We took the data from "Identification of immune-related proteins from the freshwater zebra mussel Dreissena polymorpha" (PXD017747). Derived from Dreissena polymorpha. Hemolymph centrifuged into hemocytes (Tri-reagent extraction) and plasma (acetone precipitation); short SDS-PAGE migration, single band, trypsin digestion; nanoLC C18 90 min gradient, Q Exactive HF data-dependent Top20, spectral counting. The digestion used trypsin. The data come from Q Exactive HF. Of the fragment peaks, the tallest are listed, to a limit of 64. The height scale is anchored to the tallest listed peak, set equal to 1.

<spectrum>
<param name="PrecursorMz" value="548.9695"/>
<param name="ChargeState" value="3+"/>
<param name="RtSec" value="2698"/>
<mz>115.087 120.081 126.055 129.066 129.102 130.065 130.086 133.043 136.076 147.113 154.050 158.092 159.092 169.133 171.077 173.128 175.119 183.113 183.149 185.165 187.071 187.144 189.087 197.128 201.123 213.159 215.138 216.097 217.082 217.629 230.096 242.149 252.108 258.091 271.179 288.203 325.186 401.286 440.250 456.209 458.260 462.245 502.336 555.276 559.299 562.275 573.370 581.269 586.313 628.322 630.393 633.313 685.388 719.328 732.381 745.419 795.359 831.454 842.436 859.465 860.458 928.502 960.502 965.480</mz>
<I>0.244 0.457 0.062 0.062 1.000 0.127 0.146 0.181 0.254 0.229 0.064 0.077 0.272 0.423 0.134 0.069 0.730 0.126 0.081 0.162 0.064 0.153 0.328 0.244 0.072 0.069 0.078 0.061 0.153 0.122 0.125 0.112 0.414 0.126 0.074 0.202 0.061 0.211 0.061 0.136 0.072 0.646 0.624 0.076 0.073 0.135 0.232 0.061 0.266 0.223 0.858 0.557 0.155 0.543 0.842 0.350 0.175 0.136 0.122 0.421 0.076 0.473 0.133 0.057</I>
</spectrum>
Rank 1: SEKIQVTNDGATILR
Probability correct: 99%
Other possibilities: n/a
Calculated mass: 1643.8842 Da; Bonds covered: 12 of 14; Source protein: CCT-beta (DPMN_052626, A0A9D4CLM0); Position in protein: 56-70; Measured neutral mass: 1643.887 Da
Peak identities:
- 158.092: y1-NH3
- 175.119: y1
- 189.087: a2
- 217.082: b2
- 271.179: y2-NH3
- 288.203: y2
- 401.286: y3
- 440.250: b4-H2O
- 458.260: b4
- 502.336: y4
- 573.370: y5
- 586.313: b5
- 630.393: y6
- 685.388: b6
- 745.419: y7
- 842.436: y8-NH3
- 859.465: y8
- 960.502: y9
Probable co-eluting peptide: HNPLPC(cam)PVVAQC(cam)VR/3 at m/z 549.61, with b2 252.108, b4 462.245, b5 559.299, y4 562.275, y5 633.313, b6 719.328, y6 732.381, y7 831.454, y8 928.502